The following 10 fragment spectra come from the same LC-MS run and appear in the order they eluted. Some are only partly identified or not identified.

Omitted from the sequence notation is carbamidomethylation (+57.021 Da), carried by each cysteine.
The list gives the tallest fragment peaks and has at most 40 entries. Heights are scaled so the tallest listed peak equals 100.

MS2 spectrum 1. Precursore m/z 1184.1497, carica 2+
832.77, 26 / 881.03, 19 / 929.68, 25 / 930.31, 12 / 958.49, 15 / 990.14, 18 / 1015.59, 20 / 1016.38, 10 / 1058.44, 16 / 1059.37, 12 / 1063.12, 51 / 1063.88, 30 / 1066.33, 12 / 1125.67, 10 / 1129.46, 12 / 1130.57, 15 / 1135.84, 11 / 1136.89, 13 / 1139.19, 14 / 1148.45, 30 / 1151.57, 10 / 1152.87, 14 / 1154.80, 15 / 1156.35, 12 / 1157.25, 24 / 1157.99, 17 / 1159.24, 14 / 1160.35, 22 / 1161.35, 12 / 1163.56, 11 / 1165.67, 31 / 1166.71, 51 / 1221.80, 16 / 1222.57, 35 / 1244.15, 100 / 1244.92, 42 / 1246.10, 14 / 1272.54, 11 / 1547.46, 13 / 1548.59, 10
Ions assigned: 832.77 = y17++; 881.03 = y18++; 929.68 = y19++; 1058.44 = y10; 1059.37 = y10 iso1; 1063.12 = y22++
Best hit: KIPIGPPPPPSGGLPGTLNSDQAR isolated at M+1
Posterior probability: 60%
Runners-up: something unlisted (prob. 40%)

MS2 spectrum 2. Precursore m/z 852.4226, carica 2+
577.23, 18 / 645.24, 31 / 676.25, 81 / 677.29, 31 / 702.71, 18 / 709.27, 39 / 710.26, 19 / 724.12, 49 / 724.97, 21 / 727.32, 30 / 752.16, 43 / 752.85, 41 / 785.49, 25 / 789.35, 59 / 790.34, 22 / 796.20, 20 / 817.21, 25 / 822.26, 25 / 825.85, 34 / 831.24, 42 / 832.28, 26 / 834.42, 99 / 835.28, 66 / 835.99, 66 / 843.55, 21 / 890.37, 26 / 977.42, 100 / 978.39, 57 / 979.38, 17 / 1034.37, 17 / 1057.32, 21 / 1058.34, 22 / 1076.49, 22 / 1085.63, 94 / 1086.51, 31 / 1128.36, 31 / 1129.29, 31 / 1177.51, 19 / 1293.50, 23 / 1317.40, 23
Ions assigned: 676.25 = y6; 677.29 = y6 iso1; 709.27 = b6-H2O; 710.26 = b6-H2O iso1; 727.32 = b6; 789.35 = y7; 790.34 = y7 iso1; 796.20 = b7-H2O; 843.55 = precursor-H2O++; 890.37 = y8; 977.42 = y9; 978.39 = y9 iso1; 1076.49 = y10; 1177.51 = y11
Best hit: YYAETVSTLN[Deamidated]DVLSK
Posterior probability: 80%
Runners-up: something unlisted (prob. 20%)

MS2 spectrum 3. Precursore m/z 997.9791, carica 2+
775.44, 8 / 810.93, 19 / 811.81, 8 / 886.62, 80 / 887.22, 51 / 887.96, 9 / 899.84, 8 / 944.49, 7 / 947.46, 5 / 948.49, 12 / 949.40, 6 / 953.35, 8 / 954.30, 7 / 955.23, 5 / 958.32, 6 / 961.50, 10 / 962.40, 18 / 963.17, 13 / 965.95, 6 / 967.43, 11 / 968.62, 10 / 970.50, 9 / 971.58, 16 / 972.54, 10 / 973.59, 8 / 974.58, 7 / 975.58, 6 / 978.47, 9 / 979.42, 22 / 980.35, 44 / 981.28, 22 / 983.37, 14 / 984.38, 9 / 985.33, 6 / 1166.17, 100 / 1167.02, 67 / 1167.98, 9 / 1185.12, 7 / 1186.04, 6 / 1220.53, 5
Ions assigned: 887.22 = b8; 961.50 = y8-NH3; 978.47 = y8; 1220.53 = y10
Best hit: VPFISDDLELECEGKDK isolated at M+1
Posterior probability: 55%
Runners-up: something unlisted (prob. 45%)

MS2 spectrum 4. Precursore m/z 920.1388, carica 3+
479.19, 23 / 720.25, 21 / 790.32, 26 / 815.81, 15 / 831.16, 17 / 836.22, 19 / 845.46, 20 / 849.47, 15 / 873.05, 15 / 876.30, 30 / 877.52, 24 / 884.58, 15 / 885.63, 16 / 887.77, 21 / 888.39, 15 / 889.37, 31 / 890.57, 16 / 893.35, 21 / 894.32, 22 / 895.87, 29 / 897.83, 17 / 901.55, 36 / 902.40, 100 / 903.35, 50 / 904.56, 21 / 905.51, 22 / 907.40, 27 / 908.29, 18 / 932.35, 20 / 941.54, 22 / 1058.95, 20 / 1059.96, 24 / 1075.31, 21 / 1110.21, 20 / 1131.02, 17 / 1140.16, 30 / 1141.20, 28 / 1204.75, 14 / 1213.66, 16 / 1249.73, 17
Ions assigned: 479.19 = y4; 720.25 = y6; 876.30 = y8; 932.35 = b10; 941.54 = b20++; 1131.02 = b24-H2O++; 1140.16 = b24++; 1213.66 = b25++
Best hit: KVAASGTDTTFGLVSCGTGAGVQIFANK isolated at M+1
Posterior probability: 80%
Runners-up: something unlisted (prob. 20%)

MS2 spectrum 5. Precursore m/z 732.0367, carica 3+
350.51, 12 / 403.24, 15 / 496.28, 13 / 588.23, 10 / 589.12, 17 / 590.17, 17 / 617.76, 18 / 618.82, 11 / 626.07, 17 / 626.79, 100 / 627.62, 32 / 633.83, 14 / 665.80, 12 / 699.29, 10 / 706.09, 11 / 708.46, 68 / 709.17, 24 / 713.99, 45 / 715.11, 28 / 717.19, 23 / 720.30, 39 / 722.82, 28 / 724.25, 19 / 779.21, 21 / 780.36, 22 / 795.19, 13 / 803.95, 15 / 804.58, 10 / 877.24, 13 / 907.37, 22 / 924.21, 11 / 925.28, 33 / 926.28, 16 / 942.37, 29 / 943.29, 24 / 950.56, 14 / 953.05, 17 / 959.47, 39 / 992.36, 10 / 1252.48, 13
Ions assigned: 403.24 = y3; 588.23 = y5; 617.76 = y10-H2O++; 626.79 = y10++; 699.29 = y6-H2O or y11-H2O++; 708.46 = y11++; 717.19 = y6; 779.21 = b8; 803.95 = b14++; 942.37 = b9; 953.05 = b17++; 992.36 = y8; 1252.48 = y10
Best hit: QIGVNGPIYPYFQQ[Deamidated]GQLDR
Posterior probability: 65%
Runners-up: QIGVNGPIYPYFQQGQ[Deamidated]LDR (prob. 15%); QIGVNGPIYPYFQ[Deamidated]QGQLDR (prob. 5%)

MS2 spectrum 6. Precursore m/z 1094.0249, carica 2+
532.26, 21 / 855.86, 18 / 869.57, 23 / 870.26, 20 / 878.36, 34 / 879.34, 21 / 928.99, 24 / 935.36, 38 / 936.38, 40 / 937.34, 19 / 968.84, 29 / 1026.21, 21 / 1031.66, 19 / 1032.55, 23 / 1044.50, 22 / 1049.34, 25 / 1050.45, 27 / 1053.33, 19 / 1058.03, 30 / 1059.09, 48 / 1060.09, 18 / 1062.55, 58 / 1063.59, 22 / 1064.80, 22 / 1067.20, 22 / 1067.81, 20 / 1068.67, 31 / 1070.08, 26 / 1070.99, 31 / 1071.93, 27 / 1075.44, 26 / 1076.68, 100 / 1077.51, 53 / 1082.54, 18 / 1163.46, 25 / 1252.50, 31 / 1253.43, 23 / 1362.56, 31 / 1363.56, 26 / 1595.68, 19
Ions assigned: none made
Best hit: unidentified

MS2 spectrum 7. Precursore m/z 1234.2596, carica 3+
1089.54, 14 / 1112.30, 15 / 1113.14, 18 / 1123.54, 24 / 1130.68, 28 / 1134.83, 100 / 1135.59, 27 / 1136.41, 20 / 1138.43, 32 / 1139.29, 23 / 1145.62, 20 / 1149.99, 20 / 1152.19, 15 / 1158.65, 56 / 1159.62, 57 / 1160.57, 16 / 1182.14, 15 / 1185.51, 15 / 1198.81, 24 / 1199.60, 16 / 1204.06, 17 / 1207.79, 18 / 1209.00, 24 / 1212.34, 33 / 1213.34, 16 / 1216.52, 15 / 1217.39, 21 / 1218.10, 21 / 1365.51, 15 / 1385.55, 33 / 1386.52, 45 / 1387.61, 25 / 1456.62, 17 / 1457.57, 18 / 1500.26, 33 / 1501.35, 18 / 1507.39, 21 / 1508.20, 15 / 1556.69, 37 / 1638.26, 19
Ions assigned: 1158.65 = b21++; 1159.62 = y10; 1160.57 = y10 iso1; 1365.51 = y24++; 1385.55 = y12; 1456.62 = y13; 1457.57 = y13 iso1
Best hit: VMTILDVLSN[Deamidated]HSVDEEYLGQAPEASWEEEPAIK
Posterior probability: 20%
Runners-up: VMTILDVLSNHSVDEEYLGQ[Deamidated]APEASWEEEPAIK (prob. 5%); something unlisted (prob. 75%)

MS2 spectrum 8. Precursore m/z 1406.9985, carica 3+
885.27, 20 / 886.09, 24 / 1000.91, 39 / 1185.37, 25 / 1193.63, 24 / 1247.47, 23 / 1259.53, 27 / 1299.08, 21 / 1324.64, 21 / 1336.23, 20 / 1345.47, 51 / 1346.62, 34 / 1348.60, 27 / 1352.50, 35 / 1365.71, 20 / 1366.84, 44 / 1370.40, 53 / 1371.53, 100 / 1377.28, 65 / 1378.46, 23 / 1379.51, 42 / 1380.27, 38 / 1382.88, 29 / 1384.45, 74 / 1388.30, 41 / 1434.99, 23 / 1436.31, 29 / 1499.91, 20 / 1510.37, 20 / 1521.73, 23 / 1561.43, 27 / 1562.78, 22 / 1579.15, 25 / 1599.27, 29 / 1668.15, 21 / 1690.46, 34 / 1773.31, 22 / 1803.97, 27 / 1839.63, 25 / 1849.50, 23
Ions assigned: 1000.91 = y17++; 1185.37 = y10; 1259.53 = y22++; 1345.47 = y11; 1346.62 = y11 iso1; 1377.28 = b12; 1378.46 = b12 iso1; 1561.43 = y13; 1668.15 = b30++; 1773.31 = y31++; 1849.50 = b33++
Best hit: EVIEAMASFNERPLIMALSN[Deamidated]PTLQSECTAEEAYTWSK isolated at M+1
Posterior probability: 40%
Runners-up: EVIEAMASFN[Deamidated]ERPLIMALSNPTLQSECTAEEAYTWSK isolated at M+1 (prob. 35%); something unlisted (prob. 25%)

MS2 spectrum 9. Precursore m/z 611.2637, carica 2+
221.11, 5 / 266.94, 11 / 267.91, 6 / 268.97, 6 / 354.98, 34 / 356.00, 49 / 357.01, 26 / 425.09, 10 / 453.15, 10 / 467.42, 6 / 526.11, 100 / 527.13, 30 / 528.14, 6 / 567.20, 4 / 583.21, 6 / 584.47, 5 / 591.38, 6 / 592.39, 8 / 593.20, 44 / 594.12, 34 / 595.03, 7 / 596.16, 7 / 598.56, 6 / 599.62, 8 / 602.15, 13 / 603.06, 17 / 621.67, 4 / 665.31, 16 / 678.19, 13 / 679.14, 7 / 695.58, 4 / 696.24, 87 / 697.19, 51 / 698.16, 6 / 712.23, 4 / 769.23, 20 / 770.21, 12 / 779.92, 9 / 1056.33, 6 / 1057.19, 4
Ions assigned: 266.94 = y2; 425.09 = a4; 453.15 = b4; 526.11 = y5; 527.13 = y5 iso1; 602.15 = precursor-H2O++; 678.19 = b6-H2O; 679.14 = b6-H2O iso1; 696.24 = b6; 697.19 = b6 iso1; 712.23 = y6; 769.23 = y7; 770.21 = y7 iso1; 1056.33 = b10; 1057.19 = b10 iso1
Best hit: ASFFGWN[Deamidated]GSTF
Posterior probability: 80%
Runners-up: something unlisted (prob. 20%)

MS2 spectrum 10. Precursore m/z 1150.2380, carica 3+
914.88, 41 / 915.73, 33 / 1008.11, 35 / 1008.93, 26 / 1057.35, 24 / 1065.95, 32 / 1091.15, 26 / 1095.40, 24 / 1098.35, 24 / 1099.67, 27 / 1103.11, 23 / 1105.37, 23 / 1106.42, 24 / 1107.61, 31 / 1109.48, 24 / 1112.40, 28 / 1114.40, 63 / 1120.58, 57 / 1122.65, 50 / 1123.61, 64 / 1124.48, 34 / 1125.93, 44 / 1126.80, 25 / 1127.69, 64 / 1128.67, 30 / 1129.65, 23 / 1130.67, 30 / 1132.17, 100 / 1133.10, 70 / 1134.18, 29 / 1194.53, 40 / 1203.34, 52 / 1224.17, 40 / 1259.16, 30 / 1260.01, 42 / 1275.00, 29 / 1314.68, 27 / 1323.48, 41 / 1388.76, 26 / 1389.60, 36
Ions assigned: 914.88 = y16++; 1008.11 = y18++; 1103.11 = b19-H2O++; 1112.40 = y10 or b19++; 1259.16 = y22++; 1323.48 = y23++; 1388.76 = y24++
Best hit: ETAQNQMQIQNFGEPFFLVIHEGETLADIK isolated at M+1
Posterior probability: 60%
Runners-up: something unlisted (prob. 40%)

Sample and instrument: Untargeted LC-MS runs of samples labelled Opuntia (prickly pear cactus), in two groups coded E and EndoR that were acquired on different occasions. The sample was digested using trypsin. Fragmentation mode: CID. Fragment tolerance: 0.5 m/z.